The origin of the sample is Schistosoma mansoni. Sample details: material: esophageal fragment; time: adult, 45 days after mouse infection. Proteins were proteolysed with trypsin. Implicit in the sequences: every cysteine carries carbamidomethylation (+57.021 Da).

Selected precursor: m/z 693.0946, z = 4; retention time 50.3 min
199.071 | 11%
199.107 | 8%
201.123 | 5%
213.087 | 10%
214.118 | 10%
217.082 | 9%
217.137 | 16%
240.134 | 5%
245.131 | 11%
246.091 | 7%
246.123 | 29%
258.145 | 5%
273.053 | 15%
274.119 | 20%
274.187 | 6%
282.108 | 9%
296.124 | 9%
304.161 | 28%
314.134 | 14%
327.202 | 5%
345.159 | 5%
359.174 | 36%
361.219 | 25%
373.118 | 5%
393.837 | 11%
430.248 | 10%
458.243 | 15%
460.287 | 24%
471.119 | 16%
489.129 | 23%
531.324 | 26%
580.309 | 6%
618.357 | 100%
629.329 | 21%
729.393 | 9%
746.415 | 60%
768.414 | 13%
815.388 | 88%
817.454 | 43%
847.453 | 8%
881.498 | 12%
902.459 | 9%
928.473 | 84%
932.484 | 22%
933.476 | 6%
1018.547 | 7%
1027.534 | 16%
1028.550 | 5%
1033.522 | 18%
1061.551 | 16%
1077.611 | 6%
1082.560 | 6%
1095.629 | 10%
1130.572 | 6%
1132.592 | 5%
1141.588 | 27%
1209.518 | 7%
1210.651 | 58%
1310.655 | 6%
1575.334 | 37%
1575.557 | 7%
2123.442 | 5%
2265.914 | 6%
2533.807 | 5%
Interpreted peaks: 274.187 -> y_2; 361.219 -> y_3; 460.287 -> y_4; 531.324 -> y_5; 618.357 -> y_6; 746.415 -> y_7; 817.454 -> y_8; 932.484 -> y_9; 1033.522 -> y_10; 1130.572 -> y_11; 768.414 -> b_6; 881.498 -> b_7; 1095.629 -> b_9; 1210.651 -> b_10; 729.393 -> y_7-17; 1077.611 -> b_9-18; 240.134 -> internal SAV-18; 258.145 -> internal SAV; 296.124 -> internal PTD-18; 314.134 -> internal PTD; 373.118 -> internal PDC
Best match: KFNQIHLTIDPDCGPTDAQSAVSVR
How sure: confident
Chemical formula: C118H189N35O40S; Theoretical neutral mass: 2768.3552 Da; Bond coverage: 14 of 24; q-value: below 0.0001; Stretches of unproven order: K1-H6, T8-I9, P11-G14, V24-R25
Apparently also in the isolation window: IMNVIGEPIDER (2+), giving 245.131 -> b_2; 304.161 -> y_2; 359.174 -> b_3; 458.243 -> b_4; 629.329 -> y_5; 815.388 -> y_7; 928.473 -> y_8; 1027.534 -> y_9; 1082.560 -> b_10; 1141.588 -> y_10